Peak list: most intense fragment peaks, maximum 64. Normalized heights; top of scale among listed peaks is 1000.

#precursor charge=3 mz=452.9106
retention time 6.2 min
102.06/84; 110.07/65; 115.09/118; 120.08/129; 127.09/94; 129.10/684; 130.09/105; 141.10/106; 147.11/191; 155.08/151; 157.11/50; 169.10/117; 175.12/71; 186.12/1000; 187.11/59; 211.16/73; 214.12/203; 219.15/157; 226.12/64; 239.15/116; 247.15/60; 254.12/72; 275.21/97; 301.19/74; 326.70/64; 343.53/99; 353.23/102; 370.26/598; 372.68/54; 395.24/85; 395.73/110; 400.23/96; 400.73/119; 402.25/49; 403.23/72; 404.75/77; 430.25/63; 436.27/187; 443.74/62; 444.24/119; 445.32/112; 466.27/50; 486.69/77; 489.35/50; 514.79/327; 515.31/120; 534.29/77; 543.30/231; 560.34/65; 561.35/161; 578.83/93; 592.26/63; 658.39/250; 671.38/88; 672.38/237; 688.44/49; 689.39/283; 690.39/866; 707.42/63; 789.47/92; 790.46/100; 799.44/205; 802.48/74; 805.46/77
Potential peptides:
1. EAAGPENAQTLKK 99%
Elemental formula: C57H97N17O21 | Bond coverage: 9 of 12 | Source protein: endopeptidase La (DEACI_0412, A0A8S0WL26) | Organism: Acididesulfobacillus acetoxydans | Neutral mass: 1355.710 Da | Order not fixed by the main ion series: E1-A2, A8-Q9, T10-L11
Fragment ions:
ion	m/z
y1	147.11
y2	275.21
y4	489.35
y6	688.44
y7	802.48
y8++	466.27
y9++	514.79
y10++	543.30
y11++	578.83
y1-H2O	129.10
y1-NH3	130.09
b3-H2O	254.12
a1	102.06

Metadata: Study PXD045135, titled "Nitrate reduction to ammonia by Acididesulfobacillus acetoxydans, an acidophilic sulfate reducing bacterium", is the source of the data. The sample analysed here came from Acididesulfobacillus acetoxydans. The sample: strain: DSM 29876; material: cells; medium: anoxic basal medium with glycerol and yeast extract; time: mid-exponential phase; treatment: nitrate as electron acceptor (20 mM nitrate). The digesting enzyme was trypsin. For these measurements the instrument was Orbitrap Exploris 480 and fragmentation was done by HCD.